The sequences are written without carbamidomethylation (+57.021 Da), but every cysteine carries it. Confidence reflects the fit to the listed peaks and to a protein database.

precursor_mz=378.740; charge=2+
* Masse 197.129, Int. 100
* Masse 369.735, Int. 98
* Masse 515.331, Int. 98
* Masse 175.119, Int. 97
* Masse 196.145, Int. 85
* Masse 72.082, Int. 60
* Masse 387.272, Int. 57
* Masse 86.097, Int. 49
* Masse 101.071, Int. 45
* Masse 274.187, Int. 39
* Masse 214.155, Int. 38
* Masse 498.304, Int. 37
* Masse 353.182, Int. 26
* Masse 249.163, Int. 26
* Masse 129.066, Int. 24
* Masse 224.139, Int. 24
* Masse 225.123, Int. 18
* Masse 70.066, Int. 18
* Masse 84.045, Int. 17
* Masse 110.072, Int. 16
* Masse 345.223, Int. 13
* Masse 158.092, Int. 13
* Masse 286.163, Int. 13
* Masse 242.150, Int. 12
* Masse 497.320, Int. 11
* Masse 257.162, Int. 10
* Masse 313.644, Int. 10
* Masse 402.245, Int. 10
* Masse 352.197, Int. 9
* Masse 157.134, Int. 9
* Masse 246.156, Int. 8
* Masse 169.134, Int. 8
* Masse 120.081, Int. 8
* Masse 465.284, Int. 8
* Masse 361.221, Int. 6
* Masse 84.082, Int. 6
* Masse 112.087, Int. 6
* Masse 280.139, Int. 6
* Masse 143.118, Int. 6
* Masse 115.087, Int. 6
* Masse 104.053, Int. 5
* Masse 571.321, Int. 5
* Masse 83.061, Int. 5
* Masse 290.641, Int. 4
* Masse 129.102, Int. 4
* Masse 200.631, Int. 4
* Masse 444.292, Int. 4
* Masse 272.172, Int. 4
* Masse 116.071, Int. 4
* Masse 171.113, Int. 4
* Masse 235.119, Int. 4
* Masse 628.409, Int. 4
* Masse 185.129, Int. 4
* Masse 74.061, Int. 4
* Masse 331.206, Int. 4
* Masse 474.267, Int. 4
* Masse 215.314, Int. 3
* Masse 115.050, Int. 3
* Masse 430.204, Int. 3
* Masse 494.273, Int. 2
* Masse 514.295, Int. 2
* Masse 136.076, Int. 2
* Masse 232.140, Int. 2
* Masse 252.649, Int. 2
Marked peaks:
y1+ 175.119
y2+ 232.140
y3+ 345.223
y4+ 402.245
y5+ 515.331
y6+ 628.409
b2+ 242.150
y1-NH3+ 158.092
y5-NH3+ 498.304
b2-H2O+ 224.139
b2-NH3+ 225.123
a1+ 101.071
a2+ 214.155
precursor-H2O++ 369.735
internal-LG-CO 143.118
internal-LG 171.113
imm(Q-NH3) 84.045
imm(L/I) 86.097
imm(R-NH3) 112.087
Proposed peptide: QILGLGR
Confidence: 0.90
Also possible: AGLGLLGR - 0.05
Different peptides fit this precursor.
Mods: none | Molecular formula: C33H61N11O9 | Theoretical neutral mass: 755.4654 Da | Explained intensity: 48% | Cleavages seen: 6 of 6 | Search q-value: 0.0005 | Source protein: Uncharacterized protein (FRAAL0289, Q0RTY0) | Position in protein: 159-165 | Taxon: Frankia alni | Neutral mass: 755.465 Da | Order taken from the database: none

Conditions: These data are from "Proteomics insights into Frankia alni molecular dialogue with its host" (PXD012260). The sample analysed here came from Frankia alni ACN14a. The sample: strain: ACN14a. Proteins were proteolysed with trypsin. Instrument | Q Exactive.